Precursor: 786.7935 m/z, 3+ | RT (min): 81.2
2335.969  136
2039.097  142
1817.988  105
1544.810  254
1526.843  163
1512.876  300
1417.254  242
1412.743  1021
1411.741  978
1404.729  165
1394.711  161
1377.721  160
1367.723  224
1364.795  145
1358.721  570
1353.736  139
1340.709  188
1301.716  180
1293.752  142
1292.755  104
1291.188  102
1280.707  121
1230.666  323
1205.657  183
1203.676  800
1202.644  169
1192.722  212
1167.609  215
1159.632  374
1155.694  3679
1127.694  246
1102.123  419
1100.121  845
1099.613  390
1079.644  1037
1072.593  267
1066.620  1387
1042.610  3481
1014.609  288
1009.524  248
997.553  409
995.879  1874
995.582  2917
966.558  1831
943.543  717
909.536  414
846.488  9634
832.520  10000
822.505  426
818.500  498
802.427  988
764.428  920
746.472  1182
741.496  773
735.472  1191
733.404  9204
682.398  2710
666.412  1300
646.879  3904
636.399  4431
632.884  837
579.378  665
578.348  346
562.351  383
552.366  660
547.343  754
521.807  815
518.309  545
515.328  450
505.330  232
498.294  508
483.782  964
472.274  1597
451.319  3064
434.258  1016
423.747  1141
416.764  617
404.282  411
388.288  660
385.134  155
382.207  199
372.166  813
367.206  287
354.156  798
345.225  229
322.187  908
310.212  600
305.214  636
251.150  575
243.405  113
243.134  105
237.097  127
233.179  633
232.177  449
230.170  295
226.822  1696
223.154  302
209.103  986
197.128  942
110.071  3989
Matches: {"[TMTpro]-ELADIPVLHAYPVGQK[TMTpro]": "99%"}
Mods: a TMTpro tag on the N-terminus and a TMTpro tag on K16
Mass error: -0.7 ppm
Intensity explained: 69%
Cleavages seen: 14 of 15
Neutral mass: 2357.359 Da
Order not shown by the fragments: A3-D4
Peak annotations: y1 451.319, y2 579.378, y3 636.399, y4 735.472, y5 832.520, y5 2+ 416.764, y6 995.582, y6 2+ 498.294, y7 1066.620, y8 1203.676, y11 1512.876, b1 434.258, b2 547.343, b4 733.404, b5 846.488, b6 943.543, b7 1042.610, b8 1155.694, b9 1292.755, b9 2+ 646.879, b10 2+ 682.398, b11 1526.843, y2-NH3 562.351, a7 1014.609, a8 1127.694, internal-PV 197.128, internal-HA 209.103, internal-LH-CO 223.154, internal-LH 251.150, internal-IPV 310.212, internal-LHA 322.187, internal-HAY 372.166, internal-PVGQ 382.207, internal-PVLHA 518.309, H immonium 110.071, cleaved tag 305.214, b9 13C 1293.752

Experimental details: The protein sample was treated with trypsin for digestion. MS used: Orbitrap Fusion Lumos.